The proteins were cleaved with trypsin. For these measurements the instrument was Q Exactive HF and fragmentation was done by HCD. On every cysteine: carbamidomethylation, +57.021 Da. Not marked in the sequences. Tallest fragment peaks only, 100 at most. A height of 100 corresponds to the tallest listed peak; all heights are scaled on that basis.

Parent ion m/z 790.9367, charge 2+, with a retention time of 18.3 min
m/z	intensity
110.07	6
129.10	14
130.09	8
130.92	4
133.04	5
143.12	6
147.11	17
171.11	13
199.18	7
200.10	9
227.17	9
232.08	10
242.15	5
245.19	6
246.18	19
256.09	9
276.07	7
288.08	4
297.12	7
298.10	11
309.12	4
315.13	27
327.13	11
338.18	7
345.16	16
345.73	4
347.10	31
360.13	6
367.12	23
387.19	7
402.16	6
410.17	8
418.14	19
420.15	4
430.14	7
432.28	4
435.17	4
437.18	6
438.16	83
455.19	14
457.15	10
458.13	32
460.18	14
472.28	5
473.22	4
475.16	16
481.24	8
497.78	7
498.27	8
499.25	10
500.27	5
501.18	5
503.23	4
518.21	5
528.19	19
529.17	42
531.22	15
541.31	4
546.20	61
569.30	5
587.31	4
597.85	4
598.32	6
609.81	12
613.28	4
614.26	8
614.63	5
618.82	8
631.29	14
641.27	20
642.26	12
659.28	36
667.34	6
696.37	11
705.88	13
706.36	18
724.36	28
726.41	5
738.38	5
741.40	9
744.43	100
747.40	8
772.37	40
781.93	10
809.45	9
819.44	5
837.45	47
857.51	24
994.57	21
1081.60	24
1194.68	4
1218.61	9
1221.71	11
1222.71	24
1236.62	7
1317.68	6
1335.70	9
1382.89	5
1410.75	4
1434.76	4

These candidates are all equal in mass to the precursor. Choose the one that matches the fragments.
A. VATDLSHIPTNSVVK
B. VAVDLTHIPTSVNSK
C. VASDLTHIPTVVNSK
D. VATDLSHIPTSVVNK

VATDLSHIPTNSVVK, option A.

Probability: 99%
Peak identities:
- 147.11: y1
- 246.18: y2
- 432.28: y4
- 744.43: y7
- 857.51: y8
- 994.57: y9
- 1081.60: y10
- 541.31: y10++
- 1194.68: y11
- 597.85: y11++
- 1410.75: y13
- 705.88: y13++
- 741.40: y14++
- 171.11: b2
- 387.19: b4
- 500.27: b5
- 587.31: b6
- 724.36: b7
- 837.45: b8
- 1236.62: b12
- 618.82: b12++
- 1335.70: b13
- 1434.76: b14
- 129.10: y1-H2O
- 130.09: y1-NH3
- 726.41: y7-H2O
- 569.30: b6-H2O
- 706.36: b7-H2O
- 819.44: b8-H2O
- 1218.61: b12-H2O
- 609.81: b12-H2O++
- 1317.68: b13-H2O
- 143.12: a2
- 472.28: a5
- 696.37: a7
- 809.45: a8
- 781.93: precursor-H2O++
- 338.18: int LSH
- 499.25: int PTNSV
- 598.32: int PTNSVV
- 110.07: H immonium